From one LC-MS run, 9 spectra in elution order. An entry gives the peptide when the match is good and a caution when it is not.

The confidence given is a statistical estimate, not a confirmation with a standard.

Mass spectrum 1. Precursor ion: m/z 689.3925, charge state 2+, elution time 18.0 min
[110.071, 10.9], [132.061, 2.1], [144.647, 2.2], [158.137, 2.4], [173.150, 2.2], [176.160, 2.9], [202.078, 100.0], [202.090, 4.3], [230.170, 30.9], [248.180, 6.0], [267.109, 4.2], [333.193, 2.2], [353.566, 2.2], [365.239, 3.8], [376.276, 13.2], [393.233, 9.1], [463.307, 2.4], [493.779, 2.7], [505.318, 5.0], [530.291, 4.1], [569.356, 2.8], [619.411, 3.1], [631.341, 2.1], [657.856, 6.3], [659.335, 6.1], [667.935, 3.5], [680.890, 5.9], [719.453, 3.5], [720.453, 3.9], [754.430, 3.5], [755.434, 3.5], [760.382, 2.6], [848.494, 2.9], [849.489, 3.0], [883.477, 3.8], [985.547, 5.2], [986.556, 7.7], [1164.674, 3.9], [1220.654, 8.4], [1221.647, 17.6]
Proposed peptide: [+229.1629]-YHETLEK[+229.1629]
Reliability: almost certain, 99%
Modifications: a TMT 6/10/11-plex tag on the N-terminus and a TMT 6/10/11-plex tag on K7
Explained intensity: 33%
Cleavages seen: 6 of 6
Fragment annotation: {"110.071": "H immonium", "230.170": "intact tag", "365.239": "a1", "376.276": "y1", "393.233": "b1", "505.318": "y2", "530.291": "b2", "631.341": "a3", "659.335": "b3", "719.453": "y4", "760.382": "b4", "848.494": "y5", "849.489": "y5 isotope", "985.547": "y6"}

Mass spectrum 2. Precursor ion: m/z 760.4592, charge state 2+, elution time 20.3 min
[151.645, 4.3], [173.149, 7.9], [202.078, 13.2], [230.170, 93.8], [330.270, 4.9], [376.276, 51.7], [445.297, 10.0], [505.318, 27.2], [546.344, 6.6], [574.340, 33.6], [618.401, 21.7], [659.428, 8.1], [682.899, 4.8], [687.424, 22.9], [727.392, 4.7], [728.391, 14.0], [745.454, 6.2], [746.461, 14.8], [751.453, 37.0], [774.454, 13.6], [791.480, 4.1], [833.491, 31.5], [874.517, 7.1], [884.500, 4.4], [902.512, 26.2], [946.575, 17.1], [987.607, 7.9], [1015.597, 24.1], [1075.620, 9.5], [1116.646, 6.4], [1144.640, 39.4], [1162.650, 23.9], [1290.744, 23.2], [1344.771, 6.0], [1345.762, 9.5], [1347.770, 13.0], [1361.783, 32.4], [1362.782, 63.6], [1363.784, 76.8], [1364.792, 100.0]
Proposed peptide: K[+229.1629]SEISQLEK[+229.1629]
Reliability: about even, 55%
Runners-up: [+229.1629]-KSEISQLEK[+229.1629] - about even, 45%
Positional isomers that this scan does not fully resolve.
Fragment annotation under the best match: {"230.170": "intact tag", "330.270": "a1", "376.276": "y1", "445.297": "b2", "505.318": "y2", "546.344": "a3", "574.340": "b3", "618.401": "y3", "659.428": "a4", "687.424": "b4", "746.461": "y4", "751.453": "precursor-18^2", "774.454": "b5", "833.491": "y5", "874.517": "a6", "884.500": "b6-18", "902.512": "b6", "946.575": "y6", "987.607": "a7", "1015.597": "b7", "1075.620": "y7", "1116.646": "a8", "1144.640": "b8", "1162.650": "y8"}

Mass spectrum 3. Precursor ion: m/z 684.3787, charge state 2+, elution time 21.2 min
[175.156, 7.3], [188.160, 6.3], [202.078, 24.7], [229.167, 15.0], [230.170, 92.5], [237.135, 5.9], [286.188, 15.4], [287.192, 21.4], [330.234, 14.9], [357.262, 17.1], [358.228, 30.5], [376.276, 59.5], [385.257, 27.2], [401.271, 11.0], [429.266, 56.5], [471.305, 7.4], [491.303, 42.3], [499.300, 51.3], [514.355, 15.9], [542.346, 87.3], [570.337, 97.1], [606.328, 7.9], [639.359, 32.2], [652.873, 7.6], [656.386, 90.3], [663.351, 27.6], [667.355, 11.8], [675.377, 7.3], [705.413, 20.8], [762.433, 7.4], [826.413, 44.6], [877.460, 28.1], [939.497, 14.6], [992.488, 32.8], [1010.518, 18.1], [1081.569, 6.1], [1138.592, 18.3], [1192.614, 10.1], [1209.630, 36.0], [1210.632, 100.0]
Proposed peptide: [+229.1629]-GAAIYGDDK[+229.1629]
Reliability: almost certain, 99%
Modifications: a TMT 6/10/11-plex tag on the N-terminus and a TMT 6/10/11-plex tag on K9
Explained intensity: 51%
Cleavages seen: 8 of 8
Fragment annotation: {"230.170": "intact tag", "287.192": "b1", "330.234": "a2", "358.228": "b2", "376.276": "y1", "401.271": "a3", "429.266": "b3", "491.303": "y2", "514.355": "a4", "542.346": "b4", "606.328": "y3", "663.351": "y4", "675.377": "precursor-18^2", "705.413": "b5", "762.433": "b6", "826.413": "y5", "877.460": "b7", "939.497": "y6", "992.488": "b8", "1081.569": "y8"}

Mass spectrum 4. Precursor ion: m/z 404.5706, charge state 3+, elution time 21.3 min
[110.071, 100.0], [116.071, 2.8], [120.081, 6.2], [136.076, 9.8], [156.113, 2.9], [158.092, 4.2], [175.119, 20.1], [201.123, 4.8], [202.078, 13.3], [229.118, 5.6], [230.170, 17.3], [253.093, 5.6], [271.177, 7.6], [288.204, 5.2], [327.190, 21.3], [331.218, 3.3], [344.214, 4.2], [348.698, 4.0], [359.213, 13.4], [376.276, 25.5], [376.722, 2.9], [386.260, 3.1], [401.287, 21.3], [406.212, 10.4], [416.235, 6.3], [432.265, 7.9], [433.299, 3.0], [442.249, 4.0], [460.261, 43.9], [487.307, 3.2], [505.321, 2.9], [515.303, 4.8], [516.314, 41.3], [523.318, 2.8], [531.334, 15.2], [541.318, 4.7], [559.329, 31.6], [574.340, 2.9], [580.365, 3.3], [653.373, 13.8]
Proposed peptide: [+229.1629]-ETVHDILR
Reliability: almost certain, 99%
Modifications: a TMT 6/10/11-plex tag on the N-terminus
Explained intensity: 81%
Cleavages seen: 7 of 7
Fragment annotation: {"110.071": "H immonium", "158.092": "y1-17", "175.119": "y1", "201.123": "int. TV", "229.118": "int. DI", "230.170": "intact tag", "253.093": "int. HD", "271.177": "y2-17", "288.204": "y2", "327.190": "y5^2", "331.218": "a1", "348.698": "b4^2", "359.213": "b1", "376.722": "y6^2", "401.287": "y3", "406.212": "b5^2", "432.265": "a2", "442.249": "b2-18", "460.261": "b2", "516.314": "y4", "531.334": "a3", "541.318": "b3-18", "559.329": "b3", "653.373": "y5"}

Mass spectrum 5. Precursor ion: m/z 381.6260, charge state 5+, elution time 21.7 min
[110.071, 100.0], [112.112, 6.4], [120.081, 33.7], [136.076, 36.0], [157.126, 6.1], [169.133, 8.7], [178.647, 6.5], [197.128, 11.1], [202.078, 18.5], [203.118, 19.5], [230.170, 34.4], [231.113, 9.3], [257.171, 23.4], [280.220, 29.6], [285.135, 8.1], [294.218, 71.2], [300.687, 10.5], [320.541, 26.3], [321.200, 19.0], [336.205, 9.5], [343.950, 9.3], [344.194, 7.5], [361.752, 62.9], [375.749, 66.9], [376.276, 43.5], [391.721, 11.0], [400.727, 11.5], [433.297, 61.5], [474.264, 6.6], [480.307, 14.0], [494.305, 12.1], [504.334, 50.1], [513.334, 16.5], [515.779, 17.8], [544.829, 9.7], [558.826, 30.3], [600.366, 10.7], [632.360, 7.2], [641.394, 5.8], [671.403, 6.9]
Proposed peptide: [+229.1629]-K[+229.1629]YPS[-18.0106]AEFHAGK[+229.1629]
Reliability: highly likely, 85%
Runners-up: something unlisted - less likely, 15%
Modifications: a TMT 6/10/11-plex tag on the N-terminus, a TMT 6/10/11-plex tag on K1, dehydration on S4 and a TMT 6/10/11-plex tag on K11
Explained intensity: 61%
Cleavages seen: 8 of 10
Fragment annotation: {"110.071": "H immonium", "120.081": "F immonium", "136.076": "Y immonium", "230.170": "intact tag", "285.135": "int. FH", "294.218": "b1^2", "321.200": "y4^2", "375.749": "b2^2", "376.276": "y1", "433.297": "y2", "494.305": "b5^2", "504.334": "y3", "558.826": "b6^2", "632.360": "b7^2", "641.394": "y4"}

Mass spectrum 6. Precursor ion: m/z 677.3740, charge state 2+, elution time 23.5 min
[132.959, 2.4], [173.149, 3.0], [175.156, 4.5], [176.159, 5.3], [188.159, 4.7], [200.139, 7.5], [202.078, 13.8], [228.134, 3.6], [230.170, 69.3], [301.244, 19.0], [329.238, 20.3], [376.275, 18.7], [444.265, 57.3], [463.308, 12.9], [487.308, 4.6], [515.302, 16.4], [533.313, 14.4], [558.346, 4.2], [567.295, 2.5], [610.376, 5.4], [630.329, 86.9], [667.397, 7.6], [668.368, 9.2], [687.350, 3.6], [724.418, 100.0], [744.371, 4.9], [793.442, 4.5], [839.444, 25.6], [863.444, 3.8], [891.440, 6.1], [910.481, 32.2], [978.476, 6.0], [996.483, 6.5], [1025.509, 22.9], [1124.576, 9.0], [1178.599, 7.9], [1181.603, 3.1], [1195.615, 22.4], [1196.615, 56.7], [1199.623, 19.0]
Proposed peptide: [+229.1629]-VDAN[+0.9840]GGFSK[+229.1629]
Reliability: almost certain, 99%
Modifications: a TMT 6/10/11-plex tag on the N-terminus, deamidation on N4 and a TMT 6/10/11-plex tag on K9
Explained intensity: 73%
Cleavages seen: 8 of 8
Fragment annotation: {"230.170": "intact tag", "301.244": "a1", "329.238": "b1", "376.275": "y1", "444.265": "b2", "463.308": "y2", "487.308": "a3", "515.302": "b3", "610.376": "y3", "630.329": "b4", "667.397": "y4", "668.368": "precursor-18^2", "687.350": "b5", "724.418": "y5", "744.371": "b6", "839.444": "y6", "863.444": "a7", "891.440": "b7", "910.481": "y7", "978.476": "b8", "1025.509": "y8"}

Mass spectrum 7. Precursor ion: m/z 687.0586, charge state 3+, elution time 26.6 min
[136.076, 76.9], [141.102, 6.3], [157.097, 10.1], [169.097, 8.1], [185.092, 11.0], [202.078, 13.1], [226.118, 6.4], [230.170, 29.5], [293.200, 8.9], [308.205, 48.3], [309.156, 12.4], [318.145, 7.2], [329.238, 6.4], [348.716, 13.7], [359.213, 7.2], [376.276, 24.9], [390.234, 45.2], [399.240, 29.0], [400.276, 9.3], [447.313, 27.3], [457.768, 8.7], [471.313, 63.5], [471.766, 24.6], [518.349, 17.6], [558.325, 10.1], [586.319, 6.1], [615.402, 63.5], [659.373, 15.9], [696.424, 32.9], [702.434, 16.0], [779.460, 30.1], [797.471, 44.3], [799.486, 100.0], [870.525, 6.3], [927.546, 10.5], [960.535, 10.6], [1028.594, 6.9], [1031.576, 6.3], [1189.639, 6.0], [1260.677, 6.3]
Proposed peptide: [+229.1629]-VAAPQTYATGAPSPAAK[+229.1629]
Reliability: almost certain, 99%
Modifications: a TMT 6/10/11-plex tag on the N-terminus and a TMT 6/10/11-plex tag on K17
Explained intensity: 77%
Cleavages seen: 15 of 16
Fragment annotation: {"136.076": "Y immonium", "141.102": "int. AP-28", "157.097": "int. PS-28", "169.097": "int. AP", "185.092": "int. PS", "226.118": "int. PQ", "230.170": "intact tag", "308.205": "y4^2", "329.238": "b1", "376.276": "y1", "400.276": "b2", "447.313": "y2", "471.313": "b3", "518.349": "y3", "615.402": "y4", "696.424": "b5", "702.434": "y5", "779.460": "b6-18", "797.471": "b6", "799.486": "y6", "870.525": "y7", "927.546": "y8", "960.535": "b7", "1028.594": "y9", "1031.576": "b8", "1189.639": "b10", "1260.677": "b11"}

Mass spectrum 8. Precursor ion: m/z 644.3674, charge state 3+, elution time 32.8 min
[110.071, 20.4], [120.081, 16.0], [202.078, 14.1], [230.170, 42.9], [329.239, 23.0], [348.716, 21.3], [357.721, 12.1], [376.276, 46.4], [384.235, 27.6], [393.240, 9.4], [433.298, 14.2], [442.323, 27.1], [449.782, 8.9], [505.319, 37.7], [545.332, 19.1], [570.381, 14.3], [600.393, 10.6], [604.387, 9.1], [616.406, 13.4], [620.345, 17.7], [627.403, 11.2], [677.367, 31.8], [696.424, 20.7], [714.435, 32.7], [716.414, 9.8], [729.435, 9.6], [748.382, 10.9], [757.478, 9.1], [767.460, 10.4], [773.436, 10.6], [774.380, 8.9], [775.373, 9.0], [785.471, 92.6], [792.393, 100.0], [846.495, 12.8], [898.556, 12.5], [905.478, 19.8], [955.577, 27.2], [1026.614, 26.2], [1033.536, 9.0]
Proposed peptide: [+229.1629]-ISAVENQN[+0.9840]IQDLK[+229.1629]
Reliability: less likely, 25%
Runners-up: [+229.1629]-ISAVEN[+0.9840]QNIQDLK[+229.1629] - less likely, 20%; [+229.1629]-ISAVENQ[+0.9840]NIQDLK[+229.1629] - less likely, 5%; something unlisted - about even, 50%
Positional isomers that this scan does not fully resolve.
Fragment annotation under the best match: {"230.170": "intact tag", "357.721": "y4-18^2", "376.276": "y1", "600.393": "b4", "604.387": "y3", "714.435": "y4-18", "729.435": "b5"}

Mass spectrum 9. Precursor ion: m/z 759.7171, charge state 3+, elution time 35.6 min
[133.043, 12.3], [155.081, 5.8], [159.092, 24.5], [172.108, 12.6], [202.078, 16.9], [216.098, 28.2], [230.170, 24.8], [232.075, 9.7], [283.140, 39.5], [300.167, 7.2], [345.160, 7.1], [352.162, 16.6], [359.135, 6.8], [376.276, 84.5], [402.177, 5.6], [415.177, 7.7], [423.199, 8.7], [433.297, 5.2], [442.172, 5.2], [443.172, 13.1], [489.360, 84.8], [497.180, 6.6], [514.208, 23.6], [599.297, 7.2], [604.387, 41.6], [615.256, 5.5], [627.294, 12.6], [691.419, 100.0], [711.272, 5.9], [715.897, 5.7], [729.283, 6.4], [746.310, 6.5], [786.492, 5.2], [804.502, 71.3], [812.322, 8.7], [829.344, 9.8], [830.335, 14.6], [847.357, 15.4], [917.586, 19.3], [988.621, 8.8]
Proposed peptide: TNWGDTATPGQC[+57.0215]AILSDIK[+229.1629]
Reliability: almost certain, 99%
Modifications: carbamidomethylation on C12 and a TMT 6/10/11-plex tag on K19
Explained intensity: 86%
Cleavages seen: 11 of 18
Fragment annotation: {"133.043": "C(cam) immonium", "155.081": "int. PG", "159.092": "W immonium", "216.098": "b2", "230.170": "intact tag", "232.075": "int. C[+57.0215]A", "283.140": "int. PGQ", "345.160": "int. C[+57.0215]AI", "359.135": "int. WGD", "376.276": "y1", "402.177": "b3", "442.172": "b4-17", "443.172": "int. PGQC[+57.0215]", "489.360": "y2", "514.208": "int. PGQC[+57.0215]A", "604.387": "y3", "627.294": "int. PGQC[+57.0215]AI", "691.419": "y4", "715.897": "y11^2", "729.283": "b7-17", "746.310": "b7", "786.492": "y5-18", "804.502": "y5", "829.344": "b8-18", "830.335": "b8-17", "847.357": "b8", "917.586": "y6", "988.621": "y7"}

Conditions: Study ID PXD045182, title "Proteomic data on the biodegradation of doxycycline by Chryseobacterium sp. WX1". The origin of the sample is Chryseobacterium sp. P567. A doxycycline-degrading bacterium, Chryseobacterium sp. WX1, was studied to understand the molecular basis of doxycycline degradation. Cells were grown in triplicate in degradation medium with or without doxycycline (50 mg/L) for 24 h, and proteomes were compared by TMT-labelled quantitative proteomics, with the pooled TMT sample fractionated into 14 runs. Enzymatic digestion was performed using trypsin. Which instrument and fragmentation? Orbitrap Exploris 480 and HCD.